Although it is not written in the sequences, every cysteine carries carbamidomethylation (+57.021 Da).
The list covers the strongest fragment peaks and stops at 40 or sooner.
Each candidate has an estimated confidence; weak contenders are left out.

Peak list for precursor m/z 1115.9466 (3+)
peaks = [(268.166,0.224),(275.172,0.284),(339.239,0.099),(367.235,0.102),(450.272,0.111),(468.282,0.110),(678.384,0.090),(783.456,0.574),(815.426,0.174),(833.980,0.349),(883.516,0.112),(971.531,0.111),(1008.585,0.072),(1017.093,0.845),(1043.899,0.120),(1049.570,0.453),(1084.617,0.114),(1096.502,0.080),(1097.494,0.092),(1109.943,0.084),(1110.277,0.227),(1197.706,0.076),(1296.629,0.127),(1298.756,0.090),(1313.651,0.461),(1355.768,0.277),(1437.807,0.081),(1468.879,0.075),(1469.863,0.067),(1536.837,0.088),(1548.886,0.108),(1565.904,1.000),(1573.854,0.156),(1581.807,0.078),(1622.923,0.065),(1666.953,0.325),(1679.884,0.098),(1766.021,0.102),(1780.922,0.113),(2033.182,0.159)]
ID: AKPSKVNSDFQE[Dehydrated]PGLVTPLGTLLRPLNSEAGK
Match confidence: 15%
Runners-up: AKPSKVNSD[Dehydrated]FQEPGLVTPLGTLLRPLNSEAGK [10%]; AKPSKVNS[Dehydrated]DFQEPGLVTPLGTLLRPLNSEAGK [5%]; AKPS[Dehydrated]KVNSDFQEPGLVTPLGTLLRPLNSEAGK [5%]
Too few site-determining ions to place the modification firmly.
Precursor neutral mass: 3344.818 Da
Ions assigned under the best match: 275.172 (y3+), 815.426 (y8+), 971.531 (y9+), 1084.617 (y10+), 1197.706 (y11+), 1298.756 (y12+), 1355.768 (y13+), 678.384 (y13++), 1565.904 (y15+), 783.456 (y15++), 1666.953 (y16+), 833.980 (y16++), 1766.021 (y17+), 883.516 (y17++), 2033.182 (y20+), 1017.093 (y20++), 1573.854 (y30++), 1049.570 (y30+++), 1313.651 (b12+), 1679.884 (b16+), 1780.922 (b17+), 1548.886 (y15-NH3+), 1008.585 (y20-NH3++), 1296.629 (b12-NH3+), 1109.943 (precursor-H2O+++), 1110.277 (precursor-NH3+++), 268.166 (int PGL), 367.235 (int PGLV), 468.282 (int PGLVT)

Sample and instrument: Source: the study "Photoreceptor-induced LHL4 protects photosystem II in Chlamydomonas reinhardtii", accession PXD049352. The sample analysed here came from Chlamydomonas reinhardtii. The study examines how the LHC-like protein LHL4, induced by UV-B and blue light photoreceptor signalling in Chlamydomonas reinhardtii, protects photosystem II under light stress. Crosslinking mass spectrometry was applied to LHL4-containing blue native gel bands from thylakoids to map its interaction with monomeric photosystem II core complexes. The peptides come from proteins digested with trypsin. Tandem mass spectra were obtained on Orbitrap Exploris 480.